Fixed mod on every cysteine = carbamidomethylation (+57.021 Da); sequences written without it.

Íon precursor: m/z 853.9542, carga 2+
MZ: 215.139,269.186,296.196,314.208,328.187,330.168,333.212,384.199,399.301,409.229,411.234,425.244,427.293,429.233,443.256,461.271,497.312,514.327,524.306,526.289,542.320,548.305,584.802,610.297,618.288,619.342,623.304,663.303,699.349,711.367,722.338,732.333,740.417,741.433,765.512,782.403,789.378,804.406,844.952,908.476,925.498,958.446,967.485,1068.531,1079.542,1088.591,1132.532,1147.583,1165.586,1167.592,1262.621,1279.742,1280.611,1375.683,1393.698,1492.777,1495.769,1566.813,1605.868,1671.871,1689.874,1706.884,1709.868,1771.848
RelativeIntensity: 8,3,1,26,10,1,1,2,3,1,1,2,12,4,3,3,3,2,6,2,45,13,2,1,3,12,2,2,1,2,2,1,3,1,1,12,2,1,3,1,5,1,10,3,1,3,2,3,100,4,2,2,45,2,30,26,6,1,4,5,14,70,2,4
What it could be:
1) TLVLDPTNAYASQSVK (99%)
Chemical formula: C75H123N19O26
Calculated monoisotopic mass: 1705.8887 Da
Intensity explained: 71%
Bonds covered: 12 of 15
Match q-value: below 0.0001
Precursor neutral mass: 1705.894 Da
Residues whose order the peaks leave open: N8-A9, S14-K16
Explained peaks:
m/z 215.139: b2
m/z 296.196: b3-H2O
m/z 314.208: b3
m/z 328.187: internal VLD
m/z 333.212: y3
m/z 427.293: b4
m/z 443.256: y4-H2O
m/z 461.271: y4
m/z 514.327: a5
m/z 524.306: b5-H2O
m/z 542.320: b5
m/z 548.305: y5
m/z 618.288: internal PTNAYA
m/z 619.342: y6
m/z 740.417: b7
m/z 782.403: y7
m/z 844.952: precursor-H2O²⁺
m/z 908.476: b9-NH3
m/z 925.498: b9
m/z 967.485: y9
m/z 1068.531: y10
m/z 1147.583: y11-H2O
m/z 1165.586: y11
m/z 1280.611: y12
m/z 1375.683: y13-H2O
m/z 1393.698: y13
m/z 1492.777: y14
m/z 1605.868: y15

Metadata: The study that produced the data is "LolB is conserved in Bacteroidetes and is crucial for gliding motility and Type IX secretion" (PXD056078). Taxonomy: Flavobacterium johnsoniae. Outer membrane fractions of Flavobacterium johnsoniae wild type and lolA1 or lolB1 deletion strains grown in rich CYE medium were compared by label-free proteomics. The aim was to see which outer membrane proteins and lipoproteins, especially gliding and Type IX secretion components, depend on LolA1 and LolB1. The digestion used trypsin. Measured on timsTOF Pro.